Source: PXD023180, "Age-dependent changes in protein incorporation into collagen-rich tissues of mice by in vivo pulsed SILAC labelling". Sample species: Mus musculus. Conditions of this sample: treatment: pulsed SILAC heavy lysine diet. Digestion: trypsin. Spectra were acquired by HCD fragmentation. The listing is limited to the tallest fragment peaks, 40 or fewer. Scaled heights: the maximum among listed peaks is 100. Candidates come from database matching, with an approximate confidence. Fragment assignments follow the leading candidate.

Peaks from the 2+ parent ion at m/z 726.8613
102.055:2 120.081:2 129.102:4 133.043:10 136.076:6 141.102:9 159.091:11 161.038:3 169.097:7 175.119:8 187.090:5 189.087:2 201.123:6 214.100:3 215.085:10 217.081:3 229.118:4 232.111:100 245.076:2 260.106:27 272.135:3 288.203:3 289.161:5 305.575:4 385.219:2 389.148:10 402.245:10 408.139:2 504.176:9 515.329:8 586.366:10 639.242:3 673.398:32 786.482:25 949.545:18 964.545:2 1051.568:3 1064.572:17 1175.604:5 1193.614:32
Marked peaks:
y1: 175.119
y2: 289.161
y3: 402.245
y4: 515.329
y5: 586.366
y6: 673.398
y7: 786.482
y8: 949.545
y9: 1064.572
y10: 1193.614
b2: 260.106
b3: 389.148
b4: 504.176
y2-NH3: 272.135
y3-NH3: 385.219
y10-H2O: 1175.604
a1: 133.043
a2: 232.111
internal LS: 201.123
internal ED-CO: 217.081
internal VE: 229.118
internal ED: 245.076
internal EDY: 408.139
imm. E: 102.055
imm. Y: 136.076
Putative peptide: C(+57.02)VEDYLSAILNR
Assignment confidence: 99%
Modified residues: carbamidomethylation on C1 | Formula: C62H101N17O21S | Matched intensity: 83% | Cleavages seen: 10 of 11 | Protein: Albumin (Alb, P07724) | Organism: Mus musculus | Observed mass: 1451.708 Da | Termini: one end was not made by the enzyme | Order not shown by the fragments: C1-V2